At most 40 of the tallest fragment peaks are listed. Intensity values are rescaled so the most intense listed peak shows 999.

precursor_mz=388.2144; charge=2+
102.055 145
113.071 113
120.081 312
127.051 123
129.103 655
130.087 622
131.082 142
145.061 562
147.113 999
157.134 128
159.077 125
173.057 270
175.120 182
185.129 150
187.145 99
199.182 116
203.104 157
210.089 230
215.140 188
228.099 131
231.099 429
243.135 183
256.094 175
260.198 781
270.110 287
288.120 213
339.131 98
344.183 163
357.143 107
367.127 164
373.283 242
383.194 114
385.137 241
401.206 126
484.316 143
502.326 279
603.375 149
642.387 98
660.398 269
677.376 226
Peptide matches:
- N(deam)GTEILK | 99%
Modifications: deamidation on N1 | Calculated mass: 774.4123 Da | Matched intensity: 77% | Bond coverage: 6 of 6 | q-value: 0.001
Annotation: 147.113 (y1), 260.198 (y2), 373.283 (y3), 502.326 (y4), 603.375 (y5), 660.398 (y6), 173.057 (b2), 129.103 (y1-H2O), 130.087 (y1-NH3), 484.316 (y4-H2O), 642.387 (y6-H2O), 256.094 (b3-H2O), 385.137 (b4-H2O), 145.061 (a2), 131.082 (internal GT-CO), 159.077 (internal GT), 203.104 (internal TE-CO), 215.140 (internal EI-CO), 231.099 (internal TE), 243.135 (internal EI), 270.110 (internal GTE-H2O), 288.120 (internal GTE), 344.183 (internal TEI), 401.206 (internal GTEI), 102.055 (imm. E)

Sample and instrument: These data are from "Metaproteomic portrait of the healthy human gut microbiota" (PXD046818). Re-analysis of ten public label-free fecal metaproteomics datasets from healthy adults across several countries, aiming to define core and variable gut microbial functions and taxon contributions to metabolic pathways. Results are rank-based or averaged across datasets because preparation and analytical methods differ. Experimental condition: organism: human gut metagenome; material: feces; clinical group: healthy. Enzyme: trypsin. Instrument: orbitrap, HCD.